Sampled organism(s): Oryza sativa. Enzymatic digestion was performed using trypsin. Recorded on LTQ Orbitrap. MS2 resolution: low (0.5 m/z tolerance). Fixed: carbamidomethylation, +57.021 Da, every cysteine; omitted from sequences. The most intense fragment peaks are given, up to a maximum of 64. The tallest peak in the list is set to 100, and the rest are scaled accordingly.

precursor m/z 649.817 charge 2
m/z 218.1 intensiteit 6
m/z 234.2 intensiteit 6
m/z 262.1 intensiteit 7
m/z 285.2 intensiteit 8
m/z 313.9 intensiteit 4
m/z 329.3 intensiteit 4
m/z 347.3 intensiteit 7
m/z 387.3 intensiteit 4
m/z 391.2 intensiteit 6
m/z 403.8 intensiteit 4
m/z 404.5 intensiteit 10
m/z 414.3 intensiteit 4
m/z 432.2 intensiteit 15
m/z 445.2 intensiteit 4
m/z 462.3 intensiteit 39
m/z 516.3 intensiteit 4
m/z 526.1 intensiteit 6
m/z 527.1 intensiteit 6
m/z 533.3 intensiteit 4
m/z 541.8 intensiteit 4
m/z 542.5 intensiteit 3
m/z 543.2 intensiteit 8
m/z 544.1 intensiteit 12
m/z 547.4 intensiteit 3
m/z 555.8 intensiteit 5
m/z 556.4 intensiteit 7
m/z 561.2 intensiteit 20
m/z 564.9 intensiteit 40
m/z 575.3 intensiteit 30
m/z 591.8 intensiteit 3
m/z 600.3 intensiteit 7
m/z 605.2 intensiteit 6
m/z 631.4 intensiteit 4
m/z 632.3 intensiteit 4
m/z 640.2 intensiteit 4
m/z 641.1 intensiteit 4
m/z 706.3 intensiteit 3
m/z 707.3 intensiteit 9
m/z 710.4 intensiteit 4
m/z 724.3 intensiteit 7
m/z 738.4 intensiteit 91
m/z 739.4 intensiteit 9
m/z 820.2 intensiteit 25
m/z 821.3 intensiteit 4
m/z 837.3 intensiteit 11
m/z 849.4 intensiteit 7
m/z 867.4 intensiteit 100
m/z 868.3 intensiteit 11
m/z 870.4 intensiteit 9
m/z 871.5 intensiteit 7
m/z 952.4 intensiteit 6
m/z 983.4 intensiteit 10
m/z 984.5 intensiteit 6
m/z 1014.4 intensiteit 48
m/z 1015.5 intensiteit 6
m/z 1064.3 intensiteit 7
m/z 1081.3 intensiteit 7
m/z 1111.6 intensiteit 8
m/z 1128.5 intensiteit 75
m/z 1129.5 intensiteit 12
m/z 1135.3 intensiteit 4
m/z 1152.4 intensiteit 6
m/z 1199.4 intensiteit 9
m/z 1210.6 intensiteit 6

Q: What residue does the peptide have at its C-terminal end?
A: Residue: lysine (K).

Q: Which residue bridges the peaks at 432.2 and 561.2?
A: Taking the difference yields 129.0, in agreement with glutamate (E), residue mass 129.0.

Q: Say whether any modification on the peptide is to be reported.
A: No.

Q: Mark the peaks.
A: y2 (218.1) | y3 (347.3) | y4 (462.3) | y5 (575.3) | y6 (738.4) | y7 (867.4) | y8 (1014.4) | y9 (1128.5) | y9²⁺ (564.9) | y10 (1199.4) | y10²⁺ (600.3) | b3 (285.2) | b4 (432.2) | b5 (561.2) | b6 (724.3) | b7 (837.3) | b8 (952.4) | b9 (1081.3) | b10 (1152.4) | y4-NH3 (445.2) | y7-H2O (849.4) | y9-NH3 (1111.6) | b4-H2O (414.3) | b5-H2O (543.2) | b5-NH3 (544.1) | b6-H2O (706.3) | b6-NH3 (707.3) | b7-NH3 (820.2) | b9-NH3 (1064.3) | a5 (533.3) | y6 M+1 (739.4) | b7-NH3 M+1 (821.3) | y7 M+1 (868.3) | y8 M+1 (1015.5) | y9 M+1 (1129.5)

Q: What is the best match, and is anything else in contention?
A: VANFEYIDEAK
Probability: 99%

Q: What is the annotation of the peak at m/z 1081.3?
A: The peak at m/z 1081.3 is the ion b9, which here means the first 9 residues (VANFEYIDE), charge 1+.

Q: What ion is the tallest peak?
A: m/z 867.4 = y7; the last 7 residues (EYIDEAK), charge 1+.